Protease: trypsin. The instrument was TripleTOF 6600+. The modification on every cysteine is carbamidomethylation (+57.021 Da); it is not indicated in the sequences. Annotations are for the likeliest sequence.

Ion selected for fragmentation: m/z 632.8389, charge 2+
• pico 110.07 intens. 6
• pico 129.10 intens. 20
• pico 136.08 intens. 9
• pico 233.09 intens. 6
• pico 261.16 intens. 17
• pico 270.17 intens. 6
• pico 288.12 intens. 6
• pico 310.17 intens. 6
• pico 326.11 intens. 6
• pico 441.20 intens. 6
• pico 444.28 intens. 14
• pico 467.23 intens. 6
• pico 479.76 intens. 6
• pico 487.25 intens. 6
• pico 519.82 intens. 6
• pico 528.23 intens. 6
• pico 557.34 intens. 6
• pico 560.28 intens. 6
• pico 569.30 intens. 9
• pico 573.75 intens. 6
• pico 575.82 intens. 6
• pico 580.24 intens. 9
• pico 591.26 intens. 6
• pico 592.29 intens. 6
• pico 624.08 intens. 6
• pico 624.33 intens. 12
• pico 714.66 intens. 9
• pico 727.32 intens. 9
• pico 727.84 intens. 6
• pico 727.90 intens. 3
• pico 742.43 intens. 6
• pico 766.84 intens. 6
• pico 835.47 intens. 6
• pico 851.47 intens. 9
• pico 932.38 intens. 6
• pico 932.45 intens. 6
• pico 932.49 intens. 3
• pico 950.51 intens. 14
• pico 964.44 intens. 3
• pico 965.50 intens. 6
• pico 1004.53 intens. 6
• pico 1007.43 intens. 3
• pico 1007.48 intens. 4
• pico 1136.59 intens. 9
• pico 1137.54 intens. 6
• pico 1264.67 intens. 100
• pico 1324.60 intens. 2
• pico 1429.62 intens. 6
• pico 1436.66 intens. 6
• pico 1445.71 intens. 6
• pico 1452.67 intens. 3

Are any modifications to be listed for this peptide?
Nope.

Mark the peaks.
261.16	y2 +NK
835.47	y7
950.51	y8 +D
1136.59	y9 +W
742.43	b6
1004.53	b8 +FD
932.49	y8-18
560.28	y9-17^2
624.33	p-17^2

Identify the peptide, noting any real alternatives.
KWDAIKFDNK
P(correct): 99%